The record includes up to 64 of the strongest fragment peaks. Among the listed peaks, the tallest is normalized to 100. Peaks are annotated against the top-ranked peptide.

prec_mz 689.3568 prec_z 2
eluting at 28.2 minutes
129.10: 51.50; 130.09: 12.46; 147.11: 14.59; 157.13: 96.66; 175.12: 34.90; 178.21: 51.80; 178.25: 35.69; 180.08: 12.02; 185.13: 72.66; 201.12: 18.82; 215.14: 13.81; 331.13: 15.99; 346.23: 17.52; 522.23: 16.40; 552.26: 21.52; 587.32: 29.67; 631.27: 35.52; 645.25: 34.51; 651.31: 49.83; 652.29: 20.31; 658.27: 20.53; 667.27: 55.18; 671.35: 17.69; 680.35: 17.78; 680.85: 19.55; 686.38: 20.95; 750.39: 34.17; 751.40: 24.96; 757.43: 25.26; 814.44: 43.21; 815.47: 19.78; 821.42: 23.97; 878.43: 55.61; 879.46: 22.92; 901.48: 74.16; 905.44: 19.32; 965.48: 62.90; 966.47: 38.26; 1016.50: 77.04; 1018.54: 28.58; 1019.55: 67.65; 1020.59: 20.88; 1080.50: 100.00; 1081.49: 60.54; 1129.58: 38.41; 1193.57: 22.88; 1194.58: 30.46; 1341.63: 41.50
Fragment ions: 175.12 -> y1, 552.26 -> y4, 651.31 -> y5, 750.39 -> y6, 821.42 -> y7, 878.43 -> y8, 965.48 -> y9, 1080.50 -> y10, 1193.57 -> y11, 185.13 -> b2, 587.32 -> y5-CH4SO, 686.38 -> y6-CH4SO, 757.43 -> y7-CH4SO, 814.44 -> y8-CH4SO, 1016.50 -> y10-CH4SO, 1129.58 -> y11-CH4SO, 157.13 -> a2, 680.35 -> parent-H2O 2+, 680.85 -> parent-NH3 2+, 1194.58 -> y11 M+1
Plausible peptides:
  ALLDSGAVVM(+15.99)TER [firm, 99%]
Mods: oxidation on M10 | Elemental formula: C57H100N16O21S | Precursor error: +1.5 ppm | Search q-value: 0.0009 | Protein: carbonic anhydrase (A0A075WWF4) | Protein positions: 248-260 | Neutral mass: 1376.699 Da | Residues the ladder does not order: A1-L2, M10-E12

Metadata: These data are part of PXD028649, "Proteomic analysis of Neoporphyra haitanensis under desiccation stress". The sample was sourced from Pyropia haitanensis. Sample details: material: thalli; treatment: desiccation to 5% relative water content. Proteins were cut into peptides with trypsin. Run on Orbitrap Fusion Lumos, fragmented with HCD.